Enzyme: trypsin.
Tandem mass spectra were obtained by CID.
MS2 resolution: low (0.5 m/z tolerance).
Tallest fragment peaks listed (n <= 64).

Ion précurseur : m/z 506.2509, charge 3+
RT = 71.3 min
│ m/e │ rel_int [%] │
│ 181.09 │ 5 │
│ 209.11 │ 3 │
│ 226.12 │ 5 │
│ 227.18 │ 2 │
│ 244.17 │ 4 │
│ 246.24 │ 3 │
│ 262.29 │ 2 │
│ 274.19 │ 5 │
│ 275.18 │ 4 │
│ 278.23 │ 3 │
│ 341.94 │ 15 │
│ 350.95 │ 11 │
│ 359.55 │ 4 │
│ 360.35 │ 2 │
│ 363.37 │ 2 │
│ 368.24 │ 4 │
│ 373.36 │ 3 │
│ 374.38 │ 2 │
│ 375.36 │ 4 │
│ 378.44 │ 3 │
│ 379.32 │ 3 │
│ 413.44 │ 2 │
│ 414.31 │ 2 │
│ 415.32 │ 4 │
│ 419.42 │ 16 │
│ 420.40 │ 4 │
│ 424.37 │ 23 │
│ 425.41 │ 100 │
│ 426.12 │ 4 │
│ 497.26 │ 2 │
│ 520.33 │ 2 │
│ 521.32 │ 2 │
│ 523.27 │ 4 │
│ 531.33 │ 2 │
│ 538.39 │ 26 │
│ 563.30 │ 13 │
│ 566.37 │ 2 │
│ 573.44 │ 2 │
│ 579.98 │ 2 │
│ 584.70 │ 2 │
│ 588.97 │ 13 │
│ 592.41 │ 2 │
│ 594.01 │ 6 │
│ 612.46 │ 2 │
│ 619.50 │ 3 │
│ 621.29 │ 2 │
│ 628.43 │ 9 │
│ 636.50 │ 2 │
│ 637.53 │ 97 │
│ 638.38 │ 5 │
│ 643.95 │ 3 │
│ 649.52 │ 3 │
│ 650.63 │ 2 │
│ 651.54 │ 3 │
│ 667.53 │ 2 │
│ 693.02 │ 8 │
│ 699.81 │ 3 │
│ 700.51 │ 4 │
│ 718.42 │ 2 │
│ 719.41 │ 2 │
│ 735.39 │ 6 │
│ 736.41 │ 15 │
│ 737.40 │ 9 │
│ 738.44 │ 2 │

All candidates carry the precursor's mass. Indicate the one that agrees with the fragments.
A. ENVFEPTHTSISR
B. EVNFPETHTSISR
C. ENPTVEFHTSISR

Which one? C, ENPTVEFHTSISR.

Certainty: very high, 99%
Ions assigned: y2 = 262.29, y6-H2O++ = 341.94, y6++ = 350.95, y3 = 375.36, y7++ or b4-H2O = 424.37, y11+++ = 425.41, y9++ = 538.39, y5 = 563.30, y10++ = 588.97, b11++ or y11-H2O++ = 628.43, y11++ = 637.53, y6 = 700.51